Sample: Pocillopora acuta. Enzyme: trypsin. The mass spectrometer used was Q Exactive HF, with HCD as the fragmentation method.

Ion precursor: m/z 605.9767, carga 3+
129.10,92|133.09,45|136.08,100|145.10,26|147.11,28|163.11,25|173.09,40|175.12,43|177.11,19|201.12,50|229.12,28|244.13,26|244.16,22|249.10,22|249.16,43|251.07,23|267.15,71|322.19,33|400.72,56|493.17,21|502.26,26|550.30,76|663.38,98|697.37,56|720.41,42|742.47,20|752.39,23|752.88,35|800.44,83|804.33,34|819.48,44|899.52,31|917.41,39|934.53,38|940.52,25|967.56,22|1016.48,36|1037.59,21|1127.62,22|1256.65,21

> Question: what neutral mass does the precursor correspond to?
Taking the proton mass 1.00728 off the m/z and then multiplying by 3 gives 1814.908 Da.

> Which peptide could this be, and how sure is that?
FFQHEDIVHLLDRF
Confidence in the match: almost certain, 99%

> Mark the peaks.
y2: 322.19
y4: 550.30
y5: 663.38
y6: 800.44
y6(2+): 400.72
y9: 1127.62
y10: 1256.65
y11(2+): 697.37
b6: 804.33
b7: 917.41
b8: 1016.48
y12-H2O(2+): 752.39
y12-NH3(2+): 752.88
a2: 267.15
internal DI-CO: 201.12
internal DI: 229.12

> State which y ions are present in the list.
y2, y4, y5, y6, y9, y10 and y11.